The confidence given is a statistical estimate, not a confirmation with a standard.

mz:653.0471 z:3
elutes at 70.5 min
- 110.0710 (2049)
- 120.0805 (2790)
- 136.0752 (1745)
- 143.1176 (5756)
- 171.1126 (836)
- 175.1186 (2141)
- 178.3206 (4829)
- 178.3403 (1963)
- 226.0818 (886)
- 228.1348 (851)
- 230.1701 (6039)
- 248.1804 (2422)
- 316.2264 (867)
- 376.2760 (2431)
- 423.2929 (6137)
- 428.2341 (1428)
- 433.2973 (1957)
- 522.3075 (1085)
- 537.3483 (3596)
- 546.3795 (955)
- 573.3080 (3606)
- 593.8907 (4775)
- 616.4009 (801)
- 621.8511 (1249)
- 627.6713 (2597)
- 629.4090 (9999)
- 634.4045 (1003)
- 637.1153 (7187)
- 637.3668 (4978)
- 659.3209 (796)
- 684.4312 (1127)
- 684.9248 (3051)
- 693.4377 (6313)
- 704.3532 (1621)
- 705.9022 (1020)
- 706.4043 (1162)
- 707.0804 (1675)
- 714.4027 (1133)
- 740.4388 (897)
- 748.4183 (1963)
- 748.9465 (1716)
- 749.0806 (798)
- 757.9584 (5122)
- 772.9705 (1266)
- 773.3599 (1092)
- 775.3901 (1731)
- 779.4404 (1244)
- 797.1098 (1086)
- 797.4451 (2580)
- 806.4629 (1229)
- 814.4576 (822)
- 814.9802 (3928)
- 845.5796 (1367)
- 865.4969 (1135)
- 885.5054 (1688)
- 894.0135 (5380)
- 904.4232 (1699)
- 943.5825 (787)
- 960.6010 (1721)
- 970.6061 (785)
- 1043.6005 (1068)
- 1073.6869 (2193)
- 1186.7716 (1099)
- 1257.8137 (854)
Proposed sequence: GIGTNEQAIIDVLTK(tmt)R, 99%
Formula: C82[13C]4H150N23[15N]O27
Theoretical neutral mass: 1956.1207 Da
Precursor error: -0.6 ppm
Explained intensity: 53%
Bonds covered: 11 of 15
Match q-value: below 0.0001
Order taken from the database: G1-I2, V12-K15
Assigned peaks: 175.1186 is y1; 845.5796 is y5; 423.2929 is y5²⁺; 960.6010 is y6; 1073.6869 is y7; 537.3483 is y7²⁺; 1186.7716 is y8; 593.8907 is y8²⁺; 1257.8137 is y9; 629.4090 is y9²⁺; 693.4377 is y10²⁺; 757.9584 is y11²⁺; 814.9802 is y12²⁺; 865.4969 is y13²⁺; 894.0135 is y14²⁺; 171.1126 is b2; 228.1348 is b3; 616.4009 is y3-NH3; 943.5825 is y6-NH3; 684.4312 is y10-H2O²⁺; 684.9248 is y10-NH3²⁺; 748.9465 is y11-H2O²⁺; 806.4629 is y12-NH3²⁺; 885.5054 is y14-NH3²⁺; 143.1176 is a2; 230.1701 is intact tag

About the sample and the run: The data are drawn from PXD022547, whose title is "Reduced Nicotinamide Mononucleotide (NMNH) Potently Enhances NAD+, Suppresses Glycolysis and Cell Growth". Sampled organism(s): Homo sapiens. Sample details: material: cultured cells. Proteins were digested with trypsin. Mass spectrometer Orbitrap Fusion Lumos, fragmentation HCD.